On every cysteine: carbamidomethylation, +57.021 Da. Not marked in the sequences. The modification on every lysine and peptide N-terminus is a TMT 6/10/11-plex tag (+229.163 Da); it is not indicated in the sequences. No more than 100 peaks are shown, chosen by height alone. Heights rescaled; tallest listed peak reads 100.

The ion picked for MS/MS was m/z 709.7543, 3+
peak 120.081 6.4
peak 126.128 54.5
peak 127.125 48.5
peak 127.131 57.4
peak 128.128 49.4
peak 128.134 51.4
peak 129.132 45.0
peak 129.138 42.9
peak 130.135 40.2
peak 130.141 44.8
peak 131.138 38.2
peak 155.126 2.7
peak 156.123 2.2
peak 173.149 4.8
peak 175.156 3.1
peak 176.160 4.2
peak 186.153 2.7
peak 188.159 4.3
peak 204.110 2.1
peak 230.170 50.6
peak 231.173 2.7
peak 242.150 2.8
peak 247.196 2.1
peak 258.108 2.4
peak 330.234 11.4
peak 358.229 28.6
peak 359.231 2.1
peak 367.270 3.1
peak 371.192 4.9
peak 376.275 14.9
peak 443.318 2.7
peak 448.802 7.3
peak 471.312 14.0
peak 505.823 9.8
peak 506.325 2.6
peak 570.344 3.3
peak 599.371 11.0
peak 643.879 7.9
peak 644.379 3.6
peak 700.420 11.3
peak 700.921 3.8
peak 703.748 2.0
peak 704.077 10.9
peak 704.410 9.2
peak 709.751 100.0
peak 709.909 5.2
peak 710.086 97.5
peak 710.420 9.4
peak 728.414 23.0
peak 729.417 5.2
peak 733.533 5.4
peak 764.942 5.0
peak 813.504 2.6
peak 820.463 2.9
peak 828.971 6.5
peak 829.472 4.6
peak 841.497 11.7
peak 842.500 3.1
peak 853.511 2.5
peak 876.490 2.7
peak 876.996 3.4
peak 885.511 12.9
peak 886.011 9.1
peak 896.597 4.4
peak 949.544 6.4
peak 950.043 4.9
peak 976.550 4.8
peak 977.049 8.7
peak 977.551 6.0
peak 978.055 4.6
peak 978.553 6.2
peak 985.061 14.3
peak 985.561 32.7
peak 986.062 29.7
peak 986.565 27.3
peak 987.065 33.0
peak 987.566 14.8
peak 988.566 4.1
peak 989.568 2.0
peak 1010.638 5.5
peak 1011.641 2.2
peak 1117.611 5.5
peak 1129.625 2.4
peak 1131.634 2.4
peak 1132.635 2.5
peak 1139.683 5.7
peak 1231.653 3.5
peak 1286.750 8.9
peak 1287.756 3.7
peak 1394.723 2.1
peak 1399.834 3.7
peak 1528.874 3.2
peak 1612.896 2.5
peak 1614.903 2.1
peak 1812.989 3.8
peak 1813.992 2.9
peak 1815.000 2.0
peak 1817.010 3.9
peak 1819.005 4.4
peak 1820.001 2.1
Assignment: QLQEIFENYKK
Estimated probability: 0.99
Modifications: only the fixed ones | Elemental formula: C90[13C]12H162N19[15N]3O26 | Error: +3.1 ppm | Bonds covered: 10 of 10 | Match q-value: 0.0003 | Neutral mass: 2126.241 Da | Stretches of unproven order: none
Assigned peaks: 120.08 [imm(F)]; 126.13 [reporter]; 127.13 [reporter]; 127.13 [reporter]; 128.13 [reporter]; 128.13 [reporter]; 129.13 [reporter]; 129.14 [reporter]; 130.14 [reporter]; 130.14 [reporter]; 131.14 [reporter]; 230.17 [tag ion]; 231.17 [tag ion M+1]; 242.15 [internal-LQ]; 258.11 [internal-QE]; 330.23 [a1]; 358.23 [b1]; 359.23 [b1 M+1]; 367.27 [y2(2+)]; 371.19 [internal-LQE]; 376.28 [y1]; 443.32 [a2]; 448.80 [y3(2+)]; 471.31 [b2]; 505.82 [y4(2+)]; 506.33 [y4(2+) M+1]; 570.34 [y5(2+)]; 599.37 [b3]; 643.88 [y6(2+)]; 644.38 [y6(2+) M+1]; 700.42 [y7(2+)]; 700.92 [y7(2+) M+1]; 703.75 [p-H2O(3+)]; 704.08 [p-NH3(3+)]; 704.41 [p-NH3(3+) M+1]; 709.75 [p(3+)]; 710.09 [p(3+) M+1]; 710.42 [p(3+) M+2]; 728.41 [b4]; 729.42 [b4 M+1]; 733.53 [y2]; 764.94 [y8(2+)]; 813.50 [a5]; 820.46 [y9-NH3(2+)]; 828.97 [y9(2+)]; 829.47 [y9(2+) M+1]; 841.50 [b5]; 842.50 [b5 M+1]; 876.49 [b10(2+)]; 877.00 [y10-NH3(2+)]; 885.51 [y10(2+)]; 886.01 [y10(2+) M+1]; 896.60 [y3]; 1010.64 [y4]; 1011.64 [y4 M+1]; 1117.61 [b7]; 1139.68 [y5]; 1231.65 [b8]; 1286.75 [y6]; 1287.76 [y6 M+1]; 1394.72 [b9]; 1399.83 [y7]; 1528.87 [y8]

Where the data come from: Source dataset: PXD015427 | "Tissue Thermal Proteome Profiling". Sample from Rattus norvegicus. enzyme=trypsin. Fragmentation: HCD; instrument: Q Exactive.